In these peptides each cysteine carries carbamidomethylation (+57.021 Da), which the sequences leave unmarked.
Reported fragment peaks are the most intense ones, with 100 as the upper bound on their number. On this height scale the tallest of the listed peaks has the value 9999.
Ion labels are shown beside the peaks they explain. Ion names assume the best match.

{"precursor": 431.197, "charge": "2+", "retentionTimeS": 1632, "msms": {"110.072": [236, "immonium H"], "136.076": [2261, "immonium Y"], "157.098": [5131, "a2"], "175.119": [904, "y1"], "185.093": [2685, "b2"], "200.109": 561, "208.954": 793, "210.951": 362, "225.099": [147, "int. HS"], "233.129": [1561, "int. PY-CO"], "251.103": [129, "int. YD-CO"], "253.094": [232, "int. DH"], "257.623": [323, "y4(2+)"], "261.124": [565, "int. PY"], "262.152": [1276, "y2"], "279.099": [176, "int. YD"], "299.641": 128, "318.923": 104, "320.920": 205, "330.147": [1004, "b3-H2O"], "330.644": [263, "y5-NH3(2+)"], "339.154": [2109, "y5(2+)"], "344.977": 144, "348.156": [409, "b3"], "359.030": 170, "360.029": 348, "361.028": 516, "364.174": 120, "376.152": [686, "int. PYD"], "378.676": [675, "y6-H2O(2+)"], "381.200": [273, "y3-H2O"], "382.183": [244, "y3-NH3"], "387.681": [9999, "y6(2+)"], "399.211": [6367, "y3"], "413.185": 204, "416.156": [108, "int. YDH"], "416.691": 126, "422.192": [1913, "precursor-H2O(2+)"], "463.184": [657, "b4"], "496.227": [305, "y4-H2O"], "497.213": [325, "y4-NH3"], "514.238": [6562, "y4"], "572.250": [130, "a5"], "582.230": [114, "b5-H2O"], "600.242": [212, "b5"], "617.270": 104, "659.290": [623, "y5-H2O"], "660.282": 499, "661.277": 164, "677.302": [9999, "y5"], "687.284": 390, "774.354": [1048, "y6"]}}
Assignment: SPYDHSR, very high
Mods: none; Theoretical neutral mass: 860.3777 Da; Explained intensity: 92%; Species: Homo sapiens; Neutral mass: 860.379 Da

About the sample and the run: The biological material was derived from Homo sapiens. Fragmentation by HCD.